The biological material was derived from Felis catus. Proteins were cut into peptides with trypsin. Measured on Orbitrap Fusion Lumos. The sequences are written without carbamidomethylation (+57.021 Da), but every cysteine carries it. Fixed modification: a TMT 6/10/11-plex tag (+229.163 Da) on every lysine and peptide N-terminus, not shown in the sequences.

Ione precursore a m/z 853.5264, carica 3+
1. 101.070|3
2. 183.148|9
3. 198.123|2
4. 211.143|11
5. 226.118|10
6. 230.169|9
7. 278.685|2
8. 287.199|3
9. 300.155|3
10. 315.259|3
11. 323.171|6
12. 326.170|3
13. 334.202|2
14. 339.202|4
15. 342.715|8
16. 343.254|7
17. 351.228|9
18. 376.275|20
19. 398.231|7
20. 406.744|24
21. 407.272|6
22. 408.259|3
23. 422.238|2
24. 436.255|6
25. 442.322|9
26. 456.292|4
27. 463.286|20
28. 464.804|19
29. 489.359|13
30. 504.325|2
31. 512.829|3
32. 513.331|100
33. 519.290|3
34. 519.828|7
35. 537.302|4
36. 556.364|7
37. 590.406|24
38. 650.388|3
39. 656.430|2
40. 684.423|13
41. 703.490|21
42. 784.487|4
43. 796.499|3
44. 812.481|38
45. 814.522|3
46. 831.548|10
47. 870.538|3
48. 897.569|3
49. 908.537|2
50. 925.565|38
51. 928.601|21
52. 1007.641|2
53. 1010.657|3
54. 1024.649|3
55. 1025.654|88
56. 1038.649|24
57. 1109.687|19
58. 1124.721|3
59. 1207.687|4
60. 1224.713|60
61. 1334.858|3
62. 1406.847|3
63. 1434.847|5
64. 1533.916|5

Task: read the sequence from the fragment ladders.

Precursor at m/z 853.5264 and 3+, hence neutral mass 2557.557 Da.

y series | from C-terminus | start H2O + H+ (19.018):
y1 376.275: +357.257 = K(+229.16)
y2 489.359: +113.084 = L/I
y3 590.406: +101.047 = T
y4 703.490: +113.084 = L/I
y5 831.548: +128.058 = Q
y6 928.601: +97.053 = P
y7 1025.654: +97.053 = P
y8 1124.721: +99.067 = V
y10 1334.858: +210.137 = a mass that would fit L/I + P
Going from the last y ion to the whole peptide (MH+): 1223.71 = a gap of unknown composition

From the N-terminus, the b series, with one proton (1.007) as its origin:
b1 343.254: +342.247 = L/I with the terminal +229.16
b2 442.322: +99.068 = V
b3 556.364: +114.042 = N
b4 684.423: +128.059 = Q
b5 812.481: +128.058 = Q
b6 925.565: +113.084 = L/I
b7 1038.649: +113.084 = L/I
b8 1109.687: +71.038 = A
b9 1224.713: +115.026 = D
b11 1434.847: +210.134 = a mass that would fit L/I + P
b12 1533.916: +99.069 = V

Sequence with mass gaps: LVNQQLLAD<210.134>VPPQLTLK. Any L could be I.

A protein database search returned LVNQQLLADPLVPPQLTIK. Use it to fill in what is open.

210.134: PL, 210.137 by calculation
Whole peptide: calculated 2557.561 Da, measured 2557.557.

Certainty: almost certain, 99%
Peak labels:
m/z 101.070: Q immonium
m/z 183.148: int(PL-CO)
m/z 198.123: int(PQ-CO)
m/z 211.143: int(PL)
m/z 226.118: int(PQ)
m/z 230.169: cleaved tag
m/z 300.155: int(LAD)
m/z 315.259: a1
m/z 323.171: int(PPQ)
m/z 326.170: int(DPL)
m/z 339.202: int(PQL)
m/z 343.254: b1
m/z 376.275: y1
m/z 407.272: y5-H2O++
m/z 422.238: int(VPPQ)
m/z 436.255: int(PPQL)
m/z 442.322: b2
m/z 456.292: y6-NH3++
m/z 464.804: y6++
m/z 489.359: y2
m/z 504.325: y7-H2O++
m/z 513.331: y7++
m/z 537.302: int(PPQLT)
m/z 556.364: b3
m/z 590.406: y3
m/z 650.388: int(PPQLTI)
m/z 656.430: a4
m/z 684.423: b4
m/z 703.490: y4
m/z 784.487: a5
m/z 812.481: b5
m/z 814.522: y5-NH3
m/z 831.548: y5
m/z 897.569: a6
m/z 908.537: b6-NH3
m/z 925.565: b6
m/z 928.601: y6
m/z 1007.641: y7-H2O
m/z 1010.657: a7
m/z 1025.654: y7
m/z 1038.649: b7
m/z 1109.687: b8
m/z 1124.721: y8
m/z 1207.687: b9-NH3
m/z 1224.713: b9
m/z 1334.858: y10
m/z 1406.847: a11
m/z 1434.847: b11
m/z 1533.916: b12